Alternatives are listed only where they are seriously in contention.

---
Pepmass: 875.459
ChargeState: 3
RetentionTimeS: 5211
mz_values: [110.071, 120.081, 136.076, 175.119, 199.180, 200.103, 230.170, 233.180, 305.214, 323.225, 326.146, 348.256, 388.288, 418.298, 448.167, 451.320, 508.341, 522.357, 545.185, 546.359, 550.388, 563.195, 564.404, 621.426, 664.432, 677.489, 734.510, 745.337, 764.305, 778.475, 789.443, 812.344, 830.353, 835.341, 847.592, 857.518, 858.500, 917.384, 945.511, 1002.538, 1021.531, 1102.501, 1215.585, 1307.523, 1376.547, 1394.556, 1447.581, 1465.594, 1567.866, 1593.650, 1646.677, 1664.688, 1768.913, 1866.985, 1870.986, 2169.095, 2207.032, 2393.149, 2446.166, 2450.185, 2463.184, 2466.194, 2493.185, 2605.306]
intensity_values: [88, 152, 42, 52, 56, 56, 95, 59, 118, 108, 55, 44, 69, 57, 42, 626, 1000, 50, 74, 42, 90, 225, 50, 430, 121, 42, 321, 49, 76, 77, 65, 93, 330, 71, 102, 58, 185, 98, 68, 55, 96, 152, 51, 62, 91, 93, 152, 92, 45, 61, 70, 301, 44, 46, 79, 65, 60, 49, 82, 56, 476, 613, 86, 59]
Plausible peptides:
- TSGSDDPGLSSSTDSAQALILLGK(+304.21) (99%)
Explained intensity: 52% | Cleavages seen: 14 of 23 | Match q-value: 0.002 | Stretches of unproven order: T1-D5, P7-L9, S11-D14
Fragment annotation: 200.103 is AQ internal | 305.214 is intact tag | 448.167 is b5 | 451.320 is y1 | 508.341 is y2 | 545.185 is b6-18 | 563.195 is b6 | 621.426 is y3 | 734.510 is y4 | 812.344 is b9-18 | 830.353 is b9 | 847.592 is y5 | 917.384 is b10 | 1307.523 is b14 | 1376.547 is b15-18 | 1394.556 is b15 | 1447.581 is b16-18 | 1465.594 is b16 | 1593.650 is b17 | 1646.677 is b18-18 | 1664.688 is b18

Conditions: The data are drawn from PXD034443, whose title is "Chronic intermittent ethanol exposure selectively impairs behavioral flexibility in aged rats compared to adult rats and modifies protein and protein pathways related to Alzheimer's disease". This sample is of Rattus norvegicus origin. Experimental condition: material: hippocampus; time: aged (70 weeks old at start); tmt mix: ethanol gavage and water gavage rats; fraction: 21. Digest: trypsin. What were the spectra measured on? Q Exactive HF.